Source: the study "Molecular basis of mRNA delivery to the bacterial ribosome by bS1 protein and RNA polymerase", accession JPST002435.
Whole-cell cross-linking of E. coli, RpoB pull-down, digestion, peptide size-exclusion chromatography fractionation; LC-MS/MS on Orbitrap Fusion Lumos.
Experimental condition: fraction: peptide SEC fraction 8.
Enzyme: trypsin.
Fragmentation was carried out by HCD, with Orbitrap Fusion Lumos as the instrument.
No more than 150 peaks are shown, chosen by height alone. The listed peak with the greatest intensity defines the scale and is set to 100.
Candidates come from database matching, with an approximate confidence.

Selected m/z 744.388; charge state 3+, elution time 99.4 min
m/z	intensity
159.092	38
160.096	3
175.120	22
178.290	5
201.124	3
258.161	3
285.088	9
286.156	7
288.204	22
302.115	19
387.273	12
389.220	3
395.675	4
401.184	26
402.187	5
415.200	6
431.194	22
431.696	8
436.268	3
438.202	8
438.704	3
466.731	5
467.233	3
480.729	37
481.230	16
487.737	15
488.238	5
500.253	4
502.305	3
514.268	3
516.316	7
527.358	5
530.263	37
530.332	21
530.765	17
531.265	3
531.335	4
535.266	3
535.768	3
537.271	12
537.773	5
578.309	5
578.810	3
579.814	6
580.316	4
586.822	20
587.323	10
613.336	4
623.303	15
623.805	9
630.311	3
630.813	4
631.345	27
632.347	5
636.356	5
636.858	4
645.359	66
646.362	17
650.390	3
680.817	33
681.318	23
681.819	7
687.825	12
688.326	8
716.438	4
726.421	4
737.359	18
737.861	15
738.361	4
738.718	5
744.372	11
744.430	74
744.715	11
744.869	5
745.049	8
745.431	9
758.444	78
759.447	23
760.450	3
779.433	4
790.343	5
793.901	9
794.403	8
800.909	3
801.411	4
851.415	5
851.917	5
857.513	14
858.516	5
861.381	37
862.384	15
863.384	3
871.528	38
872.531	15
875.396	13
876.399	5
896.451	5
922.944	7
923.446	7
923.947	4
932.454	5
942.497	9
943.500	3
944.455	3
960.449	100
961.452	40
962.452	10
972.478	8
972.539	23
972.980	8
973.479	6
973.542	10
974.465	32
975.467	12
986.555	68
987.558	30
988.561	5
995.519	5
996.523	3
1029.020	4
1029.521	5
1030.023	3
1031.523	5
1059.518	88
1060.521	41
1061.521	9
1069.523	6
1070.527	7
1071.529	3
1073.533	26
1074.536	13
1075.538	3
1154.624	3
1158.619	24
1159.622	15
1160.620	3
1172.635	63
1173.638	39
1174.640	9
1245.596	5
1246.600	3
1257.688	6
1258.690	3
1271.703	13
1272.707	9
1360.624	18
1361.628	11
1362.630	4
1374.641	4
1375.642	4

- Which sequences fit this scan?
  M(ox)VEREEAVVWDILDE(me)VIR
Chance of being right: 0.85
Next best: something else, probability 0.15

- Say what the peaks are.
  175.120 = y1, 288.204 = y2, 387.273 = y3, 530.332 = y4, 645.359 = y5, 758.444 = y6, 871.528 = y7, 436.268 = y7^2+, 986.555 = y8, 1172.635 = y9, 586.822 = y9^2+, 1271.703 = y10, 636.356 = y10^2+, 790.343 = b6, 395.675 = b6^2+, 861.381 = b7, 431.194 = b7^2+, 960.449 = b8, 480.729 = b8^2+, 1059.518 = b9, 530.263 = b9^2+, 1245.596 = b10, 623.303 = b10^2+, 1360.624 = b11, 680.817 = b11^2+, 737.359 = b12^2+, 793.901 = b13^2+, 851.415 = b14^2+, 922.944 = b15^2+, 972.478 = b16^2+, 1029.020 = b17^2+, 1154.624 = y9-H2O, 578.309 = y9-NH3^2+, 896.451 = b8-CH4SO, 995.519 = b9-CH4SO, 932.454 = a8, 1031.523 = a9, 738.718 = p-NH3^3+, 258.161 = VW-CO internal, 286.156 = VW internal, 302.115 = WD internal, 401.184 = VWD internal, 415.200 = WDI internal, 500.253 = VVWD internal, 514.268 = VERE internal, 159.092 = immonium W, 160.096 = immonium W M+1, 402.187 = VWD internal M+1, 431.696 = b7^2+ M+1, 481.230 = b8^2+ M+1, 530.765 = b9^2+ M+1, 531.265 = b9^2+ M+2, 531.335 = y4 M+1, 578.810 = y9-NH3^2+ M+1, 587.323 = y9^2+ M+1, 623.805 = b10^2+ M+1, 636.858 = y10^2+ M+1, 646.362 = y5 M+1, 681.318 = b11^2+ M+1, 681.819 = b11^2+ M+2, 737.861 = b12^2+ M+1, 738.361 = b12^2+ M+2, 759.447 = y6 M+1, 760.450 = y6 M+2, 794.403 = b13^2+ M+1, 851.917 = b14^2+ M+1, 862.384 = b7 M+1, 863.384 = b7 M+2, 872.531 = y7 M+1, 923.446 = b15^2+ M+1, 923.947 = b15^2+ M+2, 961.452 = b8 M+1, 962.452 = b8 M+2, 972.980 = b16^2+ M+1, 973.479 = b16^2+ M+2, 987.558 = y8 M+1, 988.561 = y8 M+2, 996.523 = b9-CH4SO M+1, 1029.521 = b17^2+ M+1, 1030.023 = b17^2+ M+2, 1060.521 = b9 M+1, 1061.521 = b9 M+2, 1173.638 = y9 M+1, 1174.640 = y9 M+2, 1246.600 = b10 M+1, 1272.707 = y10 M+1, 1361.628 = b11 M+1, 1362.630 = b11 M+2